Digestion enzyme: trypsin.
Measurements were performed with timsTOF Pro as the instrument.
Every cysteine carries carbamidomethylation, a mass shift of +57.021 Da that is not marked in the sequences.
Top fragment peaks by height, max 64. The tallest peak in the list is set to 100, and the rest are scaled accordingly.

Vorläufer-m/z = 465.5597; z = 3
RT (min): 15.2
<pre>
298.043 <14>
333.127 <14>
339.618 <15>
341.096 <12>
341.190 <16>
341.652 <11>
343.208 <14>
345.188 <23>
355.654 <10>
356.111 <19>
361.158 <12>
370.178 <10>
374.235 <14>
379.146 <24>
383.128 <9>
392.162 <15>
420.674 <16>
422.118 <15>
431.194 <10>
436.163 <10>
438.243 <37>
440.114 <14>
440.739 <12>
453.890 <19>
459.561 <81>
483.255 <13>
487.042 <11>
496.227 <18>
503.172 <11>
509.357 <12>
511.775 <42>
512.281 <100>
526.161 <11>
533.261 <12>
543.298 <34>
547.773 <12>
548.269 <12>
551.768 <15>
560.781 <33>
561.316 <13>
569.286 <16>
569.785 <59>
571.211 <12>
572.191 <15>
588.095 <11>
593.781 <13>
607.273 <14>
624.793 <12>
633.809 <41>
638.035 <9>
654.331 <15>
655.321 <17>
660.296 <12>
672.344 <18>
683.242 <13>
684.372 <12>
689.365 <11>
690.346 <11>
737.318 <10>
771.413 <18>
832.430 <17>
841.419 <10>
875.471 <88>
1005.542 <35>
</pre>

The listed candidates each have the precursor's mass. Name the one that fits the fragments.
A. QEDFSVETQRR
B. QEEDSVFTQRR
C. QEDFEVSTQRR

Choose A, QEDFSVETQRR.

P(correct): 0.99
Fragment ions:
689.365,y5
345.188,y5(2+)
875.471,y7
438.243,y7(2+)
511.775,y8(2+)
569.286,y9(2+)
633.809,y10(2+)
543.298,y4-17
672.344,y5-17
771.413,y6-17
560.781,y9-17(2+)
624.793,y10-18(2+)
356.111,b3-17
503.172,b4-17
459.561,prec-18(3+)